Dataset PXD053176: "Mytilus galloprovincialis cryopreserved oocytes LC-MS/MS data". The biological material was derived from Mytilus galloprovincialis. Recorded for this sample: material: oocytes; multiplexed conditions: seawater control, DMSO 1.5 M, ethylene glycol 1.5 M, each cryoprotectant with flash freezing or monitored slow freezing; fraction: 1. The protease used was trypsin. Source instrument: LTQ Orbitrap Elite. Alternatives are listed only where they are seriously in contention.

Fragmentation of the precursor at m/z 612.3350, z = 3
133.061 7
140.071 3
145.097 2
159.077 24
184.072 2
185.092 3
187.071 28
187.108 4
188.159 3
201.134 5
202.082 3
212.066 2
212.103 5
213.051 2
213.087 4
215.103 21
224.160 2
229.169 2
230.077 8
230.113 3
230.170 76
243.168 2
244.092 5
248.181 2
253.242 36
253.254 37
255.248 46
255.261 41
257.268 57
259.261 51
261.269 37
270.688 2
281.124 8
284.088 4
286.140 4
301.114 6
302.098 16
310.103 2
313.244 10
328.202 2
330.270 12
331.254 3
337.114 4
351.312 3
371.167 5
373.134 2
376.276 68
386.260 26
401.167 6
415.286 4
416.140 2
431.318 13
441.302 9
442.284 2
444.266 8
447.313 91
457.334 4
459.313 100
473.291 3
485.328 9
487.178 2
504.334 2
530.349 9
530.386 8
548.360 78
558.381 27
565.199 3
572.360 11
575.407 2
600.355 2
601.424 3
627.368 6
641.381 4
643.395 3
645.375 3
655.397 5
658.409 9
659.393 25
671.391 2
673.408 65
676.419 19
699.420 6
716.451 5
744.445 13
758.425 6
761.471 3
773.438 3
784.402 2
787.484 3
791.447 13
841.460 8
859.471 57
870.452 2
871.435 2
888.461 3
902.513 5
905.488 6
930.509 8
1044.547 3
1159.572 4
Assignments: 159.077 [internal DA-28], 187.071 [internal DA], 187.108 [internal VD-28], 202.082 [internal ND-28], 212.103 [internal QT-18], 215.103 [internal VD], 224.160 [y2^2], 230.077 [internal ND], 230.113 [internal QT], 230.170 [tag ion], 244.092 [internal DQ], 270.688 [b3-18^2], 286.140 [internal VDA], 301.114 [internal DAN], 302.098 [internal DAD], 328.202 [b4-18^2], 373.134 [internal DADA], 376.276 [y1], 401.167 [internal VDAD], 416.140 [internal DAND], 431.318 [a2], 441.302 [b2-18], 442.284 [b2-17], 447.313 [y2], 457.334 [internal K(tmt)V], 459.313 [b2], 530.349 [y3-18], 530.386 [a3], 548.360 [y3], 558.381 [b3], 572.360 [internal K(tmt)VD], 643.395 [internal K(tmt)VDA], 655.397 [b4-18], 658.409 [y4-18], 659.393 [y4-17], 673.408 [b4], 676.419 [y4], 716.451 [a5], 744.445 [b5], 773.438 [y5-18], 791.447 [y5], 841.460 [b6-18], 859.471 [b6], 888.461 [y6-17], 902.513 [a7], 905.488 [y6], 930.509 [b7], 1044.547 [b8], 1159.572 [b9]
Top candidate: TK(tmt)VDADANDQTAK(tmt)
Probability correct: 99%
Chemical formula: C71[13C]8H133N19[15N]2O28; Calculated mass: 1833.9838 Da; Precursor error: -0.3 ppm; Intensity explained: 64%; Bonds covered: 11 of 12; Precursor neutral mass: 1833.983 Da; Order not fixed by the main ion series: T1-K2